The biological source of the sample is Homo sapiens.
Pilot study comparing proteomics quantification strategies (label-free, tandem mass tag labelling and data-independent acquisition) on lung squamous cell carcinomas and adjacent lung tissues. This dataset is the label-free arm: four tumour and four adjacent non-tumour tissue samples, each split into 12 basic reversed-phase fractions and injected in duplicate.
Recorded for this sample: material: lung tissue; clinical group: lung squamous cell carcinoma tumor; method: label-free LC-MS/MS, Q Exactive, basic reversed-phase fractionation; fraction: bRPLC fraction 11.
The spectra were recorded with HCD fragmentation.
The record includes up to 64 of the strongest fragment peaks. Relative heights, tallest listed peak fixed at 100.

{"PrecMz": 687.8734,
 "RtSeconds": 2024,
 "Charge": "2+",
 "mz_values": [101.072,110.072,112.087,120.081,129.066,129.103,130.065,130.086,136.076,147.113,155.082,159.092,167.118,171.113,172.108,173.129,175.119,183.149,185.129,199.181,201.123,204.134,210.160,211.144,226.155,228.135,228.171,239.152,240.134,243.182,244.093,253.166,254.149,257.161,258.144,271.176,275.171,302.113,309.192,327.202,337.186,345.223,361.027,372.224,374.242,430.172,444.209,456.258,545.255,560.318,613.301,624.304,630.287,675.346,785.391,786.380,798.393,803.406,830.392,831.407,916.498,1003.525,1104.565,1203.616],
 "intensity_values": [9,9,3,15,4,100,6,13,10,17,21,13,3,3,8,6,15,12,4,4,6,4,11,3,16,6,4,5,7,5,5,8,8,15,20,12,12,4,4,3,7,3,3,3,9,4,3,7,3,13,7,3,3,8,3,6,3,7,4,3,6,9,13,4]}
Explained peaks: {"147.11": "y1 +K", "275.17": "y2 +Q", "374.24": "y3 +V", "560.32": "y4 +W", "675.35": "y5 +D", "803.41": "y6 +Q", "916.50": "y7 +I", "1003.53": "y8 +S", "1104.57": "y9 +T", "172.11": "b1 +(+43.01)-K", "271.18": "b2 +V", "372.22": "b3 +T", "129.10": "y1-H2O", "130.09": "y1-NH3", "257.16": "y2-H2O", "258.14": "y2-NH3", "785.39": "y6-H2O", "786.38": "y6-NH3", "253.17": "b2-H2O", "254.15": "b2-NH3", "798.39": "b7-NH3", "243.18": "a2", "430.17": "internal QDW", "444.21": "internal SIQD", "101.07": "imm Q", "159.09": "imm W"}
Putative peptide: (+43.01)-KVTSIQDWVQK
P(correct): 0.99
Formula: C61H99N17O19 | Calculated mass: 1373.7303 Da | Mass error: +1.4 ppm | Share of listed intensity explained: 58% | Bond coverage: 10 of 10 | Protein: Haptoglobin (HP, P00738) | Location: 391-401 | Species: Homo sapiens | Neutral mass: 1373.732 Da | Stretches of unproven order: none